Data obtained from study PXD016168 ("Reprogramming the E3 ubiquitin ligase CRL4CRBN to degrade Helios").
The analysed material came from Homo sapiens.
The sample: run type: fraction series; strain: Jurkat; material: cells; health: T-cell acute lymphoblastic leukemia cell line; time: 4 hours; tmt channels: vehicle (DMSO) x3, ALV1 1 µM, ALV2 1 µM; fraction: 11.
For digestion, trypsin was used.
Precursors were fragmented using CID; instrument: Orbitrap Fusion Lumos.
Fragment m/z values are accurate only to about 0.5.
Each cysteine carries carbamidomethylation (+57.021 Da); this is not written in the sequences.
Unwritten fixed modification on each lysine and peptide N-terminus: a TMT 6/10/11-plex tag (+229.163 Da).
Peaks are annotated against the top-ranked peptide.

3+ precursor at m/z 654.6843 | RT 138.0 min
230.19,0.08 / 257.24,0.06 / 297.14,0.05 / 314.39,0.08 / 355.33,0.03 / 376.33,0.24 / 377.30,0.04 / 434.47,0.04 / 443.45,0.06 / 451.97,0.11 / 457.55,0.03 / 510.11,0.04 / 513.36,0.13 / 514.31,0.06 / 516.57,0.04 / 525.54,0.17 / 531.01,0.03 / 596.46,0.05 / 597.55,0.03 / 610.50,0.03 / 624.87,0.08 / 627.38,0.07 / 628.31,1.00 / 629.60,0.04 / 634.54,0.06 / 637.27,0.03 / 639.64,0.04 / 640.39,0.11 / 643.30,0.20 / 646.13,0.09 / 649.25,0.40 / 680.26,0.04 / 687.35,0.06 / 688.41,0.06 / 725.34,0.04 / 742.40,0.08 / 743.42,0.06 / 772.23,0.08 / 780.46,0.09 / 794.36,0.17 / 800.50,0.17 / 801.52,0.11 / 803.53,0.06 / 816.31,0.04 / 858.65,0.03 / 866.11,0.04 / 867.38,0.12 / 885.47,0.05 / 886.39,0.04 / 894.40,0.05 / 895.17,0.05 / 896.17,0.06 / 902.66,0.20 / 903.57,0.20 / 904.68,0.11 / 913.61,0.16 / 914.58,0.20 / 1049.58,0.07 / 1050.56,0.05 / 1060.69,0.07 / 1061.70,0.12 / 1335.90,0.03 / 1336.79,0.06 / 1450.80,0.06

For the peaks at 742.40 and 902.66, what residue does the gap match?
Peak-to-peak difference 160.26; matches cysteine (C) with carbamidomethylation, residue mass 160.03.

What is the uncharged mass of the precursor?
1961.031 Da, calculated as (m/z − 1.00728) × 3.

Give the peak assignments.
y1 +K 376.33, y2 +H 513.36, y2++ 257.24, y3 +N 627.38, y3++ 314.39, y4 +D 742.40, y5 +C 902.66, y5++ 451.97, y6 +F 1049.58, y6++ 525.54, b4 687.35, b5 +L 800.50, b6 +L 913.61, b6++ 457.55, b7 +F 1060.69, b7++ 531.01, b11++ 794.36, y5-NH3 885.47, y1 M+1 377.30, y2 M+1 514.31, b5 M+1 801.52, y6 M+1 1050.56

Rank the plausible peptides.
PLSCLLFCDNHK, probability 99%